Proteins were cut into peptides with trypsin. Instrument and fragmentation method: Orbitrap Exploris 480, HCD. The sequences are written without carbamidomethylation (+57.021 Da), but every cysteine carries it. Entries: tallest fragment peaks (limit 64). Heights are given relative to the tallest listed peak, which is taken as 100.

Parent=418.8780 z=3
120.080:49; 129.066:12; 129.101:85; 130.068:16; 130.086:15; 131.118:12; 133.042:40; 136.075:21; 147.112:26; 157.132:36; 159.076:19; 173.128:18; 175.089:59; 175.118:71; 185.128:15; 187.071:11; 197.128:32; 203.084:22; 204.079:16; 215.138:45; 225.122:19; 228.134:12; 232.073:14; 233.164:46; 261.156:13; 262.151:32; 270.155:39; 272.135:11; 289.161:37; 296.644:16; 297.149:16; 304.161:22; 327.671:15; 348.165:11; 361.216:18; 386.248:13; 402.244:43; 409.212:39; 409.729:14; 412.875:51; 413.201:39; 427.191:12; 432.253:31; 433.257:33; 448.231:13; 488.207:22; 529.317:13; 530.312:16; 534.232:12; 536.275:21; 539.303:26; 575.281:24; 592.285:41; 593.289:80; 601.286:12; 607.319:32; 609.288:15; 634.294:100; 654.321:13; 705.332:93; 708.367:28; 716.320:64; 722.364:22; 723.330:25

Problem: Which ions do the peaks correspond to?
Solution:
* 175.118 = y1 +R
* 289.161 = y2 +N
* 402.244 = y3 +L
* 539.303 = y4 +H
* 270.155 = y4(2+)
* 654.321 = y5 +D
* 327.671 = y5(2+)
* 488.207 = b4
* 601.286 = b5 +L
* 716.320 = b6 +D
* 427.191 = b7(2+) +H
* 272.135 = y2-NH3
* 412.875 = p-H2O(3+)
* 413.201 = p-NH3(3+)

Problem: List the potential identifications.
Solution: SRDELDHLNR (99%)

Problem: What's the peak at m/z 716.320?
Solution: Ion: b6. m/z: 716.320. Corresponds to the first 6 residues (SRDELD), charge 1+.

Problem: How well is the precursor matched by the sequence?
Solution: Theoretical m/z 418.8777; mass error +0.7 ppm.